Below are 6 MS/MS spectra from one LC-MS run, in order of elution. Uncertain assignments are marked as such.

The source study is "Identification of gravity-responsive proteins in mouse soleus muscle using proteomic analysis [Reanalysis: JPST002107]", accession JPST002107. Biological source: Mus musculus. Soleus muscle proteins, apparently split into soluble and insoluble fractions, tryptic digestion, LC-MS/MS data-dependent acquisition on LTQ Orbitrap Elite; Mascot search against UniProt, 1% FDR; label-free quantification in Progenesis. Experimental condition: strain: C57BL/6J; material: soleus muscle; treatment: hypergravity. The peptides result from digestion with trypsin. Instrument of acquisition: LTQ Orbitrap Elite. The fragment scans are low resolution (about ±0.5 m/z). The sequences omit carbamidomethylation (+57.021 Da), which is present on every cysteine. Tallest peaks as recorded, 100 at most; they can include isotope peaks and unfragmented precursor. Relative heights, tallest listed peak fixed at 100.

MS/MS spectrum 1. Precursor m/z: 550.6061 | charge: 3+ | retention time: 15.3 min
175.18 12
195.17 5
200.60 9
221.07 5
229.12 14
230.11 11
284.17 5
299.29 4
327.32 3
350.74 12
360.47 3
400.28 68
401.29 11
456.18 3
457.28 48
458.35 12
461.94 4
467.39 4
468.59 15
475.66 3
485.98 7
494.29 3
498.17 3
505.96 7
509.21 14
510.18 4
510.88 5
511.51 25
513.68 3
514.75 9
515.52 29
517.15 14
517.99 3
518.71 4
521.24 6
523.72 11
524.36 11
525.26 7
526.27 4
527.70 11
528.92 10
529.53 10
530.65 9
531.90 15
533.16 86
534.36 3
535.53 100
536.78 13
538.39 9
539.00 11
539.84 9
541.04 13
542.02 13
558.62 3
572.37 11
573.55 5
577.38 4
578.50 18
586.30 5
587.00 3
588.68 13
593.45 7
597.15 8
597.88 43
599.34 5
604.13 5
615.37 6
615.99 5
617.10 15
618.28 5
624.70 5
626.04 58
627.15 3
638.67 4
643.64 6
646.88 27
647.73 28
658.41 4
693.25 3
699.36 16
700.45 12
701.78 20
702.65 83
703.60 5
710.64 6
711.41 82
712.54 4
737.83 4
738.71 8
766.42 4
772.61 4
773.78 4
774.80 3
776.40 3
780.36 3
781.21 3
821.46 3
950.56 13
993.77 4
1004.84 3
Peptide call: unidentified

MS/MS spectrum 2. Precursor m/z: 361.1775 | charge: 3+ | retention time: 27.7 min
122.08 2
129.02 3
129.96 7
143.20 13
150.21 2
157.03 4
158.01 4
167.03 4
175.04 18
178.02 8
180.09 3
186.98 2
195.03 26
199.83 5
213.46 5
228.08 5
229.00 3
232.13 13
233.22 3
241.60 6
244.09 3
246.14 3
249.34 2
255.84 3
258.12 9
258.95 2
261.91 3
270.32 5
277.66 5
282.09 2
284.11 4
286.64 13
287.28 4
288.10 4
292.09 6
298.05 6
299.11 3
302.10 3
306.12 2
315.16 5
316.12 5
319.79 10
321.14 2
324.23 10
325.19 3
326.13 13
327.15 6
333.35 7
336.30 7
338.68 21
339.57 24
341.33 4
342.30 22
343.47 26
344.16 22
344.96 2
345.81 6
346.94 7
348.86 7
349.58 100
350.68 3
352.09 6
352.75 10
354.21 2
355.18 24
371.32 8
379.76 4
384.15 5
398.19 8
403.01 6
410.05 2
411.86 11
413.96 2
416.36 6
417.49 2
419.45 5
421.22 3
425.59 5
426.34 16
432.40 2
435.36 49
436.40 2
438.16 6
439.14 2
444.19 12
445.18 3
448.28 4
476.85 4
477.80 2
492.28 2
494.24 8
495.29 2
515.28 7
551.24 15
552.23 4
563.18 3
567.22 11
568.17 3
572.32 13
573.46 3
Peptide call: GHEWGVTT(-h2o)GR [60%]; else GHEWGVT(-h2o)TGR [30%]
Interpreted peaks (first sequence):
| m/z | ion |
|---|---|
| 175.04 | y1 |
| 232.13 | y2 |
| 315.16 | y3 |
| 515.28 | y5 |
| 258.12 | y5²⁺ |
| 572.32 | y6 |
| 286.64 | y6²⁺ |
| 444.19 | y8²⁺ |
| 195.03 | b2 |
| 324.23 | b3 |
| 567.22 | b5 |
| 435.36 | y8-H2O²⁺ |
| 355.18 | p-H2O³⁺ |
| 568.17 | b5 13C |
| 573.46 | y6 13C |

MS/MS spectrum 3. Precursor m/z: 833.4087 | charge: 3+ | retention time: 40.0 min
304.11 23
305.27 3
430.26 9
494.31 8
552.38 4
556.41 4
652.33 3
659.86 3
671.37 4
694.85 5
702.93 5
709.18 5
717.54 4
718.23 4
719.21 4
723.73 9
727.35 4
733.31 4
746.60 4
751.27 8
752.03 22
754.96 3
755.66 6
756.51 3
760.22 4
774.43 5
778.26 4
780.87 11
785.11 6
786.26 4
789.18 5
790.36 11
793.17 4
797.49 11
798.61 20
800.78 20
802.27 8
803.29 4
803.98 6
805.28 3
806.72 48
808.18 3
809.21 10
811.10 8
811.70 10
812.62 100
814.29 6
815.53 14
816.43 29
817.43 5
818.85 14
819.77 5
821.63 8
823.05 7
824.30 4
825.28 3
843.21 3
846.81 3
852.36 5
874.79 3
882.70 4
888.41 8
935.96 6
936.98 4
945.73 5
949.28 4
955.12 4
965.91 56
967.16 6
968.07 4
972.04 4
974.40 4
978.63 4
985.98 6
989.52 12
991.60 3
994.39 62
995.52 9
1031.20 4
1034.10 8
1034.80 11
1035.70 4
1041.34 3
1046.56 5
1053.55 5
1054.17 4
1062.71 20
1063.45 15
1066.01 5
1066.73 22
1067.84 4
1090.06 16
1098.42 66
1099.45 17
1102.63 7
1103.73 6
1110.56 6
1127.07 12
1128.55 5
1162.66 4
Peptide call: not identified

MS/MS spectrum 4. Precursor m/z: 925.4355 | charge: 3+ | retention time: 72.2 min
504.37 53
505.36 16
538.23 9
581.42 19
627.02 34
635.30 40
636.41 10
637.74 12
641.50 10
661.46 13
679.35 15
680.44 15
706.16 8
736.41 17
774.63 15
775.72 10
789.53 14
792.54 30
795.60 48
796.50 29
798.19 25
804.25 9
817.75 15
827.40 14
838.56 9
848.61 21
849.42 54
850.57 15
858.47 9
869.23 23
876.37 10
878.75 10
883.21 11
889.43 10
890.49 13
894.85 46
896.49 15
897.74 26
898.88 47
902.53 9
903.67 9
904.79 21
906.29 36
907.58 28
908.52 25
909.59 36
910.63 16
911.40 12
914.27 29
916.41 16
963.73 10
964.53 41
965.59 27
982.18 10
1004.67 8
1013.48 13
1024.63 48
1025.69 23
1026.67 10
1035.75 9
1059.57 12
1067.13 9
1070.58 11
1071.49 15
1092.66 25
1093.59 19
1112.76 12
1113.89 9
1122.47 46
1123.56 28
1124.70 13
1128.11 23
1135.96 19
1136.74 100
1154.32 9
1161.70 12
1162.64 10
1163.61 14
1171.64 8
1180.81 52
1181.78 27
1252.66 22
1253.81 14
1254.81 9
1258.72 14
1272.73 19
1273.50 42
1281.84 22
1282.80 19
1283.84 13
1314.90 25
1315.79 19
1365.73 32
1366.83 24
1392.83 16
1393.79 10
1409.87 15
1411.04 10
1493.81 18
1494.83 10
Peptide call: M(ox)T(-h2o)PSGYTLDQCIQTGVDNPGHPFIK [60%]; else M(ox)TPSGYT(-h2o)LDQCIQTGVDNPGHPFIK [10%]; else M(ox)TPS(-h2o)GYTLDQCIQTGVDNPGHPFIK [10%]; else MT(-h2o)P(ox)SGYTLDQCIQTGVDNPGHPFIK [5%]; else another sequence or form [15%]
Interpreted peaks (first sequence):
| m/z | ion |
|---|---|
| 504.37 | y4 |
| 641.50 | y5 |
| 795.60 | y7 |
| 909.59 | y8 |
| 1024.63 | y9 |
| 1281.84 | y12 |
| 1409.87 | y13 |
| 906.29 | y16²⁺ |
| 963.73 | y17²⁺ |
| 1070.58 | y19²⁺ |
| 1272.73 | y23²⁺ |
| 635.30 | b6 |
| 736.41 | b7 |
| 849.42 | b8 |
| 964.53 | b9 |
| 1252.66 | b11 |
| 627.02 | b11²⁺ |
| 1365.73 | b12 |
| 1493.81 | b13 |
| 798.19 | b14²⁺ |
| 1314.90 | b24²⁺ |
| 1180.81 | y21²⁺ or y11 |
| 505.36 | y4 13C |
| 636.41 | b6 13C |
| 796.50 | y7 13C |
| 850.57 | b8 13C |
| 910.63 | y8 13C |
| 965.59 | b9 13C |
| 1025.69 | y9 13C |
| 1253.81 | b11 13C |
| 1282.80 | y12 13C |
| 1366.83 | b12 13C |
| 1411.04 | y13 13C |
| 1494.83 | b13 13C |

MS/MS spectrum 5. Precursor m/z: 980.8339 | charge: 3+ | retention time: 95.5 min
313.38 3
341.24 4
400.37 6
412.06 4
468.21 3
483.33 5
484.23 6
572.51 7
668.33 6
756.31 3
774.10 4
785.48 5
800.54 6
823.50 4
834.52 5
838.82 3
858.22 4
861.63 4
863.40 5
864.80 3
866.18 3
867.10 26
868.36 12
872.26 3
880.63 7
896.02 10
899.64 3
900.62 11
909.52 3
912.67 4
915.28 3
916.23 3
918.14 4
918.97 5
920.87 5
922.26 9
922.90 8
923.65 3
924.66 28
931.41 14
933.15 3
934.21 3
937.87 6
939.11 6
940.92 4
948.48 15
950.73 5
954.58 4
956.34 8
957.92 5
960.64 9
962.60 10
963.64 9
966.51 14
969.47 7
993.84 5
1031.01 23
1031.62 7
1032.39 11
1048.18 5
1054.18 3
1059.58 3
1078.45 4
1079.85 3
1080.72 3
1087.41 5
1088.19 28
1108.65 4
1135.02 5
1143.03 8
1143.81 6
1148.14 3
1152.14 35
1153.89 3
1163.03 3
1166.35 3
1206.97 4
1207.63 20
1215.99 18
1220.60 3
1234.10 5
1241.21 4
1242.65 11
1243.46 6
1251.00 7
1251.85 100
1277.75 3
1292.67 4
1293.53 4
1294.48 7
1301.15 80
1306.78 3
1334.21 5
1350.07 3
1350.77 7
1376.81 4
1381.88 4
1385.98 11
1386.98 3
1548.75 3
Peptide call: AVAVVAQQLLSQGEHYW(diox)EVEVGDKPR [70%]; else another sequence or form [30%]
Interpreted peaks:
| m/z | ion |
|---|---|
| 400.37 | y3 |
| 800.54 | y7 |
| 899.64 | y8 |
| 867.10 | y14²⁺ |
| 931.41 | y15²⁺ |
| 1031.01 | y17²⁺ |
| 1215.99 | y20²⁺ |
| 900.62 | y23³⁺ |
| 1385.98 | y24²⁺ |
| 341.24 | b4 |
| 880.63 | b9 |
| 922.26 | y15-H2O²⁺ or y15-NH3²⁺ |
| 948.48 | b17-NH3²⁺ or b17-H2O²⁺ |

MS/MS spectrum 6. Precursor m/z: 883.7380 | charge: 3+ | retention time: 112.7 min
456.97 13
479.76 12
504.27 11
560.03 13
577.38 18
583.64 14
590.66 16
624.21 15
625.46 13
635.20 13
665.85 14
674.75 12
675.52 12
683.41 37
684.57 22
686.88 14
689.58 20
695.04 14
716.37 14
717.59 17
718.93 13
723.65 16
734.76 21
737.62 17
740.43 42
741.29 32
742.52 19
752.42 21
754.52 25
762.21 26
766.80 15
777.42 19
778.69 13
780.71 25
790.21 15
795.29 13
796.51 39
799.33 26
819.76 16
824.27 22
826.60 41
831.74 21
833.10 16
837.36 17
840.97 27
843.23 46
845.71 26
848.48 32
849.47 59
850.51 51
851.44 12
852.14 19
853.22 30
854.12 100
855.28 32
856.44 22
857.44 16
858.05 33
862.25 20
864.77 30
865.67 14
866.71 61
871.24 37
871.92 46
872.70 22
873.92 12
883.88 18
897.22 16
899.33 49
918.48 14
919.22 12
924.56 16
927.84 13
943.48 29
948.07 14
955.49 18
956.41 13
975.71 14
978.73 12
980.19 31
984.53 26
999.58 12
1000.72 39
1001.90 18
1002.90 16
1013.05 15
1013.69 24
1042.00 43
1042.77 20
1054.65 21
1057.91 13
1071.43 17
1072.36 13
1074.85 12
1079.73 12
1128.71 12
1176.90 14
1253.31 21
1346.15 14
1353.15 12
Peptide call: unknown